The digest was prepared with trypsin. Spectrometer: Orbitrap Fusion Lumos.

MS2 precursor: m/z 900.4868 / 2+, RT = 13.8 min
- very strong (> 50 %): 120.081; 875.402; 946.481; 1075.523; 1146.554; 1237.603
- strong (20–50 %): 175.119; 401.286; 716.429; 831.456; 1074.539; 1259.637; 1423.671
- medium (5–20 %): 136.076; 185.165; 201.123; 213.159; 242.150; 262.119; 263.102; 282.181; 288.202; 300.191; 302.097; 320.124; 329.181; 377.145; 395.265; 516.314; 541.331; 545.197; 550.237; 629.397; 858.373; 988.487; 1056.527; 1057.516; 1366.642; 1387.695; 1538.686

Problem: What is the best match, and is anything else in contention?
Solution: VLSLQIASIPVEC[+57.0215]SQR, 0.99

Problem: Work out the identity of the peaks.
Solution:
175.119 y_1
185.165 a_2
201.123 LS internal
213.159 b_2
242.150 LQ internal
282.181 b_3-H2O
300.191 b_3
329.181 SLQ internal
395.265 b_4-H2O
541.331 b_5
550.237 y_4
858.373 y_7-NH3
875.402 y_7
988.487 y_8
1057.516 y_9-H2O
1075.523 y_9
1146.554 y_10
1259.637 y_11
1387.695 y_12

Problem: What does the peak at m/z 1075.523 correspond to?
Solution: m/z 1075.523 is due to y_9, that is, the last 9 residues (SIPVECSQR), charge 1+.

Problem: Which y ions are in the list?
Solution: y1, y4, y7, y8, y9, y10, y11 and y12.